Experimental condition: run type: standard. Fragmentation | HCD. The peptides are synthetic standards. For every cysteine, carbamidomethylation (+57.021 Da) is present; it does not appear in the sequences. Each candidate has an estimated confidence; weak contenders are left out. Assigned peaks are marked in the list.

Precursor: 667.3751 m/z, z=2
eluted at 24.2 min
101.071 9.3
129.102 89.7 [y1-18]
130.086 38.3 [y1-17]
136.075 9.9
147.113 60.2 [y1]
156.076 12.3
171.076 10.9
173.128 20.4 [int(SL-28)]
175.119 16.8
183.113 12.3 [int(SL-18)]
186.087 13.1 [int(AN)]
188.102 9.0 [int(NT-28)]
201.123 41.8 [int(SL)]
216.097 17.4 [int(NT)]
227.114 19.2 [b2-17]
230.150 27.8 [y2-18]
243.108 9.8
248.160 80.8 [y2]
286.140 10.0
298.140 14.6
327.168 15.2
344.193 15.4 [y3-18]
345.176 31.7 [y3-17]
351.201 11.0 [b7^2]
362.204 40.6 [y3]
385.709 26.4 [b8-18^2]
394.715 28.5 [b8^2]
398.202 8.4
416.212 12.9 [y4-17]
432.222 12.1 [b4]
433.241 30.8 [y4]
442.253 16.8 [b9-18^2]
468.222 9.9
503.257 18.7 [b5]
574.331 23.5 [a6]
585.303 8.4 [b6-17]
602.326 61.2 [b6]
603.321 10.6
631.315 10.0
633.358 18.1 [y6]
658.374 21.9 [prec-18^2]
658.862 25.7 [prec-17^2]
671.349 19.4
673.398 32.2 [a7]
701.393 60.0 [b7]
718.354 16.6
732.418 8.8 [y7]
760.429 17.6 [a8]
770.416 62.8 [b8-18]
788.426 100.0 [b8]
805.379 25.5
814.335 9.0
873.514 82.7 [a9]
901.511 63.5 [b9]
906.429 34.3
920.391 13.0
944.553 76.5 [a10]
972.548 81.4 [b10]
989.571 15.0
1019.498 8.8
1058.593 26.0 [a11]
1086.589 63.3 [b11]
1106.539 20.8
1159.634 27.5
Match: SRSTAVVSLANTK, 0.99
Formula: C55H100N18O20
Calculated mass: 1332.7361 Da
Residues whose order the peaks leave open: S1-T4